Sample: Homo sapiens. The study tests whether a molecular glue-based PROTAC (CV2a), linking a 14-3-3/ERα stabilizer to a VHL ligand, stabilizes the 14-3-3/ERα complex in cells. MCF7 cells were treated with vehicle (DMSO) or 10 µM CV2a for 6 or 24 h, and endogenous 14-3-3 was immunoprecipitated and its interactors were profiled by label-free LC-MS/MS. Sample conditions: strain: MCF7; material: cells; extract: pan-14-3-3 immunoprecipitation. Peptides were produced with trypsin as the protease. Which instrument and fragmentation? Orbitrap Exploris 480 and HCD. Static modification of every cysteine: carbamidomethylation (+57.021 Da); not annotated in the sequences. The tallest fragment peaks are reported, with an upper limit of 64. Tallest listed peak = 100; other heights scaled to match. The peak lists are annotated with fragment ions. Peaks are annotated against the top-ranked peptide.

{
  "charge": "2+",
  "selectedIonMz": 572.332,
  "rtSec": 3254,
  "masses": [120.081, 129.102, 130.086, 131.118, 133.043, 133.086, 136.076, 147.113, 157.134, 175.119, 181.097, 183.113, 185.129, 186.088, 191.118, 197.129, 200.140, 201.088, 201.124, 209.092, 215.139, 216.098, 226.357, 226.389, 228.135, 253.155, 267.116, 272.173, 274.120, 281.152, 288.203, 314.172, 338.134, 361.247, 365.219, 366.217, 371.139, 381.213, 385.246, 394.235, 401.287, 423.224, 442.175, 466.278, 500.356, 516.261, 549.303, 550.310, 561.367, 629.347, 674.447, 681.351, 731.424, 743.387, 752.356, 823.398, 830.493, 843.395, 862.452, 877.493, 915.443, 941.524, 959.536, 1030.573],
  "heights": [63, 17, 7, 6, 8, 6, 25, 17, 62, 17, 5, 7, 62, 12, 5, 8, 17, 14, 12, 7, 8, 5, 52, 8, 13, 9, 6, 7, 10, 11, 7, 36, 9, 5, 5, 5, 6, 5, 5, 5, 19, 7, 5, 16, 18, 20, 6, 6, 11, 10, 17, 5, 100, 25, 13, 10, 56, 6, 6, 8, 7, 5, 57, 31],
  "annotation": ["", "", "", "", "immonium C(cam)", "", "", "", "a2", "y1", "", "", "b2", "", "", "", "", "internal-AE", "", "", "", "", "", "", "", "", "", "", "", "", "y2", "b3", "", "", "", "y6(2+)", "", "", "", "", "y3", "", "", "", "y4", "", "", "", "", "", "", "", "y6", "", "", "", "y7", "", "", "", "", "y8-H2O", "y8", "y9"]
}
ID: LAEVCAVLLR, 0.99
Formula: C50H90N14O14S
Theoretical neutral mass: 1142.6482 Da
Bond coverage: 8 of 9
Precursor neutral mass: 1142.649 Da